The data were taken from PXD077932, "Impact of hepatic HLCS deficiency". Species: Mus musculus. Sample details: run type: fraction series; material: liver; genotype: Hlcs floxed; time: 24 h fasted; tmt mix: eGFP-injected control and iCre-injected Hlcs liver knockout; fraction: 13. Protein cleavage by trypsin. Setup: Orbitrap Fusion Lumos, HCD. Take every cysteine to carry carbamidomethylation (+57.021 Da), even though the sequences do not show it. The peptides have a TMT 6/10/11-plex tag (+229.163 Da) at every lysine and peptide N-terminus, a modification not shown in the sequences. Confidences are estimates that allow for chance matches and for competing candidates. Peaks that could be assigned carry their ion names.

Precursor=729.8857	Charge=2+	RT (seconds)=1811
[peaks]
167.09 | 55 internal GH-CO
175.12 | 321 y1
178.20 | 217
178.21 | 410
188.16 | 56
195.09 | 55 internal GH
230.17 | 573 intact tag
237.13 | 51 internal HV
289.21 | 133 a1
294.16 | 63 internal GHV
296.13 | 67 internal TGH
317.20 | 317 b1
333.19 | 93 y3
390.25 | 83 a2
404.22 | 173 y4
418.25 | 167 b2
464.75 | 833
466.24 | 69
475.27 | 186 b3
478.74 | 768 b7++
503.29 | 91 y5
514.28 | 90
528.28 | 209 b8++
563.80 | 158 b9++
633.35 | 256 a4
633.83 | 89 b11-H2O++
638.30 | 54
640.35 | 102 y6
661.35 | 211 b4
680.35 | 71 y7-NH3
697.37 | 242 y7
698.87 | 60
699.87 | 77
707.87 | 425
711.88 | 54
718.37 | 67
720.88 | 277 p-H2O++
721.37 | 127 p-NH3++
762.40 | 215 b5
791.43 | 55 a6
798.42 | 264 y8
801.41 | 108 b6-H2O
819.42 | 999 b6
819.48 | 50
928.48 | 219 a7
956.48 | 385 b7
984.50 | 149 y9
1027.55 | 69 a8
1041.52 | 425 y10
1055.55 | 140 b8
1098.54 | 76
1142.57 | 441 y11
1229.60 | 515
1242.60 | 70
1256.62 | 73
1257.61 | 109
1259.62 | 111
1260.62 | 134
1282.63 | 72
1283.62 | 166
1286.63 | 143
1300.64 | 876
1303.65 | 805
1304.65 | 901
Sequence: STGWTGHVAGTR (confident, 99%)
Modified residues: only the fixed ones
Formula: C60[13C]4H100N19[15N]O19
Monoisotopic mass: 1457.7578 Da
Matched intensity: 56%
Backbone bonds with an ion: 10 of 11
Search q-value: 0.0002
Source protein: Nicotinate-nucleotide pyrophosphorylase [carboxylating] (Qprt, Q91X91)
Position in protein: 127-138
Species: Mus musculus